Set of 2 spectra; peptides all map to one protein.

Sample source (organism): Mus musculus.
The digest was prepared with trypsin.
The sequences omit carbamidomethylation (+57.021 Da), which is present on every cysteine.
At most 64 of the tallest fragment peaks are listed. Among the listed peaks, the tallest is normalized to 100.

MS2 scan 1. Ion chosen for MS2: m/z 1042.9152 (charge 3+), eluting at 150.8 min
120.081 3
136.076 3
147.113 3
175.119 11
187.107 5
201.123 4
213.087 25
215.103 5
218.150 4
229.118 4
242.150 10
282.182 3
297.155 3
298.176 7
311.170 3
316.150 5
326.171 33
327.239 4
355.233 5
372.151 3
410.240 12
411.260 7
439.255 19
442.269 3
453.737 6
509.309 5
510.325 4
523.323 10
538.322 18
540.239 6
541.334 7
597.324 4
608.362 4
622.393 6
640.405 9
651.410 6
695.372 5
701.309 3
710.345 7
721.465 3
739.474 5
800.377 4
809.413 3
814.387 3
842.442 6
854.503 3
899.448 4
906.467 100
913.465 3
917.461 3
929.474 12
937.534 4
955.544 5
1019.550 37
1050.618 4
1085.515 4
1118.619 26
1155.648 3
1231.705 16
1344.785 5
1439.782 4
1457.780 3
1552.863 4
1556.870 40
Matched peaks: 906.47 is y8, 1556.87 is y14, 1019.55 is y9, 326.17 is IPD internal, 1118.62 is y10, 213.09 is PD internal, 439.26 is IPDI internal, 538.32 is PDILV internal, 1231.71 is y11, 175.12 is y1, 523.32 is b6-H2O, 242.15 is b3, 640.41 is b7, 541.33 is b6, 710.35 is y6, 453.74 is y8++, 622.39 is b7-H2O, 651.41 is PDILVI internal, 540.24 is y4, 355.23 is b4, 187.11 is SV internal, 955.54 is b10, 1344.79 is y12, 739.47 is b8, 1439.78 is b15-H2O, 937.53 is b10-H2O, 1050.62 is b11-H2O, 201.12 is LS internal, 1552.86 is b16-H2O, 229.12 is DI internal, 327.24 is a4, 136.08 is imm(Y), 809.41 is y7, 1457.78 is b15, 442.27 is b5, 854.50 is b9, 721.47 is b8-H2O
Peptide: AGLLSVVVDTLSSNTIPDILVIPVGISYDR (very strong, 99%)
Likely also present: DVTPAIMEDDELALDLDDLLSFSYQVAK (3+, m/z 1042.84): 147.11 is y1, 215.10 is b2, 218.15 is y2, 316.15 is b3, 597.32 is b6, 695.37 is y6, 842.44 is y7, 929.47 is y8

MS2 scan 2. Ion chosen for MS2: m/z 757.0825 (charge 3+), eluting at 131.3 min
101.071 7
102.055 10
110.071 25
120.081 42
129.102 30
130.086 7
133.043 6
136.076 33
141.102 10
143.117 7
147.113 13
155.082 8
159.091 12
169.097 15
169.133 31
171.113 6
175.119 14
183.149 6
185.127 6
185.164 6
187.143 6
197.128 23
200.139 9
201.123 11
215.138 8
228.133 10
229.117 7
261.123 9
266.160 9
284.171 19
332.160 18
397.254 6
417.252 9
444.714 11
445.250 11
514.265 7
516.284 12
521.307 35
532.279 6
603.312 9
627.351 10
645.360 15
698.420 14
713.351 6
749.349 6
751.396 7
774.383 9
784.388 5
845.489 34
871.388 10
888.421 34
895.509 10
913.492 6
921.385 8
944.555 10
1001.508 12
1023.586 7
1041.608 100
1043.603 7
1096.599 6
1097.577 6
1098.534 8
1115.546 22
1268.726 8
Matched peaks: 1041.61 is y9, 120.08 is imm(F), 521.31 is y9++, 845.49 is y7, 888.42 is b9, 136.08 is imm(Y), 169.13 is PV-CO internal, 129.10 is y1-H2O, 110.07 is imm(H), 197.13 is PV internal, 1115.55 is b11, 284.17 is y2, 332.16 is b3, 169.10 is b2, 645.36 is PVFSTL internal, 698.42 is y6, 147.11 is y1, 516.28 is b5, 1001.51 is b10, 141.10 is a2, 944.56 is y8, 228.13 is NL internal, 871.39 is b9-NH3, 774.38 is b8, 266.16 is y2-H2O, 261.12 is PY internal, 603.31 is b6, 200.14 is NL-CO internal, 1268.73 is y11, 215.14 is TL internal, 130.09 is y1-NH3, 397.25 is y3, 532.28 is PYIAS internal, 185.13 is IA internal, 187.14 is TL-CO internal
Peptide: APYIASGNNLNIPVFSTLIHK (strong, 95%); alternatively PAYIASGNNLNIPVFSTLIHK (very weak, 5%)

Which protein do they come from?
Glycerol-3-phosphate acyltransferase 1, mitochondrial (Gpam, Q61586).

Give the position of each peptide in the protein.
APYIASGNNLNIPVFSTLIHK (250-270), AGLLSVVVDTLSSNTIPDILVIPVGISYDR (329-358).

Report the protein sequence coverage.
51 of 827 residues; coverage 6%.